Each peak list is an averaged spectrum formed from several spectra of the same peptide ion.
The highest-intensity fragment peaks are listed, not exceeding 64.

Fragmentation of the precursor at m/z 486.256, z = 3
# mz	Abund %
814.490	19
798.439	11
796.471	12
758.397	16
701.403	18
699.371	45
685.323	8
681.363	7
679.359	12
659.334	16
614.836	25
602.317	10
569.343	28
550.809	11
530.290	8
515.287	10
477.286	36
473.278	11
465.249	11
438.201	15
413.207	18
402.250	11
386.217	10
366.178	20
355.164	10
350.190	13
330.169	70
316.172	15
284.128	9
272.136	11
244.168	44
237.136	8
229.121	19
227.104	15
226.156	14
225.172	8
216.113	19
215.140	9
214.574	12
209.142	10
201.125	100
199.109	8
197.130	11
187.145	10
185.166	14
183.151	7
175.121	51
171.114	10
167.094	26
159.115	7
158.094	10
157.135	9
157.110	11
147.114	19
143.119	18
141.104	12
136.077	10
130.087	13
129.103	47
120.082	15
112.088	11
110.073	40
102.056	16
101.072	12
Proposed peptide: DIHVH(cam)VPEGATPK (98%)
Intensity explained: 56%
Residues the ladder does not order: D1-I2, G9-T11
Peak identities: immonium E 102.056, immonium H 110.073, y1-H2O 129.103, y1-NH3 130.087, y1 147.114, int(TP-CO) 171.114, int(VP) 197.130, int(TP) 199.109, a2 201.125, y2-H2O 226.156, int(PE) 227.104, b2 229.121, y5²⁺ 237.136, y2 244.168, int(PEG) 284.128, b5²⁺ 330.169, y7²⁺ 350.190, int(PEGA) 355.164, b3 366.178, b4 465.249, y5 473.278, int(HVH(cam)V) 530.290, y6 602.317, y11²⁺ 614.836, b5 659.334, y7-H2O 681.363, y7 699.371, b6 758.397, y8 798.439

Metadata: The sample is from Escherichia coli. Fragmentation was carried out by HCD.